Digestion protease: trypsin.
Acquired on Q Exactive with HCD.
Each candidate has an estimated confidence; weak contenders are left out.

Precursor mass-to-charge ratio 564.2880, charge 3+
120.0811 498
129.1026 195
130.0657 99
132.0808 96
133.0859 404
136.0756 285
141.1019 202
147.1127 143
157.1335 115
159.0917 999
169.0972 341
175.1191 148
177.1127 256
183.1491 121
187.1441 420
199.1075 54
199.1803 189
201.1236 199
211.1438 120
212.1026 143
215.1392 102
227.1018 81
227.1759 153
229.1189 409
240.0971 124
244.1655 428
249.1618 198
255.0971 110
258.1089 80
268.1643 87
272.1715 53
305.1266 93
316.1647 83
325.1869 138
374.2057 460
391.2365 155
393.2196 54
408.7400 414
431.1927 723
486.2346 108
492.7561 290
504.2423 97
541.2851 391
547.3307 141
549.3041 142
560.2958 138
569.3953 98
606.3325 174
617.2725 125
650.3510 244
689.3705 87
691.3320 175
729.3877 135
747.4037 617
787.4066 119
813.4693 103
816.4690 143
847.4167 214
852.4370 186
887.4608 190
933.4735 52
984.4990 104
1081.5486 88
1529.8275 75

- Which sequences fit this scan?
  #1 LDVPAFDWPTASFPK, probability 99%

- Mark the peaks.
  120.0811 Imm-F | 129.1026 y1-H2O+ | 147.1127 y1+ | 159.0917 Imm-W | 201.1236 a2+ | 229.1189 b2+ | 244.1655 y2+ | 268.1643 internal VPA | 316.1647 internal PAF | 374.2057 y7++ | 391.2365 y3+ | 431.1927 internal PAFD | 504.2423 internal PTASF | 549.3041 y5+ | 617.2725 internal PAFDW | 650.3510 y6+ | 729.3877 y7-H2O+ | 747.4037 y7+

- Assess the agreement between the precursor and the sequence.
  m/z calculated: 564.2874. Resulting error: +1.1 ppm.

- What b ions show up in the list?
  b2.